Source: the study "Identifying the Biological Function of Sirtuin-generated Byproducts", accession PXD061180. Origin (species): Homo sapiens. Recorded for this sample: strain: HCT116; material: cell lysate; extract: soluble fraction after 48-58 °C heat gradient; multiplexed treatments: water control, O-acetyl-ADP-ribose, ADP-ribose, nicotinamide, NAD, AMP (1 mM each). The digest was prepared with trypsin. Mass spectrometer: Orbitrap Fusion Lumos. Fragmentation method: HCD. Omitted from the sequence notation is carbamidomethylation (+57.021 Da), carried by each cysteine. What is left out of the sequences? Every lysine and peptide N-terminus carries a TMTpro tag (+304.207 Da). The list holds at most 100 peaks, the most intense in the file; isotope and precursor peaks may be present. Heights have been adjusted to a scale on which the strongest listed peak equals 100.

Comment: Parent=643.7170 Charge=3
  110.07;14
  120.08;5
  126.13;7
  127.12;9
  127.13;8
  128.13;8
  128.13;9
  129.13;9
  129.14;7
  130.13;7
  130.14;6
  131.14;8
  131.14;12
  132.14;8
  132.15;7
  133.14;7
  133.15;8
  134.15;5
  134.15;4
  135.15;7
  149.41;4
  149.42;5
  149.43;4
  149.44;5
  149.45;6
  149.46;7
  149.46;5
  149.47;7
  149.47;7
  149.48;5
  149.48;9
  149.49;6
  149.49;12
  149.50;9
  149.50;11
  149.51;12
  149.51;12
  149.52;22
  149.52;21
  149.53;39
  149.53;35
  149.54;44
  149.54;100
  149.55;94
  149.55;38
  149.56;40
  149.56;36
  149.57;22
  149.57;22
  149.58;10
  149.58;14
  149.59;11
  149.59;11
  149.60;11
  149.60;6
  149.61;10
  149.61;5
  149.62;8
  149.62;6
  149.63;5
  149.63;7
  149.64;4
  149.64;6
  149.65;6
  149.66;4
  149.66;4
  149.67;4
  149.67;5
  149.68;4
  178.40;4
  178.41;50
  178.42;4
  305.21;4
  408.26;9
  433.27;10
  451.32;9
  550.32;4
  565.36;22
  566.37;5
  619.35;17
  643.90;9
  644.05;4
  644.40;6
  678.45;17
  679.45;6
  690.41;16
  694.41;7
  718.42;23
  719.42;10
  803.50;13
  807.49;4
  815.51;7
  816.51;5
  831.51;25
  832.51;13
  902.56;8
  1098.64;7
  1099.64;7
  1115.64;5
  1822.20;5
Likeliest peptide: QWVIPWHLNK
Posterior probability: 99%
Close rivals: none found
Monoisotopic mass: 1928.1282 Da
Share of listed intensity explained: 27%
Backbone bonds with an ion: 8 of 9
From protein: Large ribosomal subunit protein uL29m (MRPL47, Q9HD33)
Position in protein: 183-192
Protein's organism: Homo sapiens
Fragment ions: 110.07 Imm-H | 126.13 tag reporter | 127.12 tag reporter | 127.13 tag reporter | 128.13 tag reporter | 128.13 tag reporter | 129.13 tag reporter | 129.14 tag reporter | 130.13 tag reporter | 130.14 tag reporter | 131.14 tag reporter | 131.14 tag reporter | 132.14 tag reporter | 132.15 tag reporter | 133.14 tag reporter | 133.15 tag reporter | 134.15 tag reporter | 134.15 tag reporter | 135.15 tag reporter | 305.21 intact tag | 408.26 y4++ | 433.27 b1 | 451.32 y1 | 565.36 y2 | 566.37 y2 13C | 619.35 b2 | 678.45 y3 | 679.45 y3 13C | 718.42 b3 | 719.42 b3 13C | 815.51 y4 | 816.51 y4 13C | 831.51 b4 | 832.51 b4 13C | 1098.64 y6 | 1099.64 y6 13C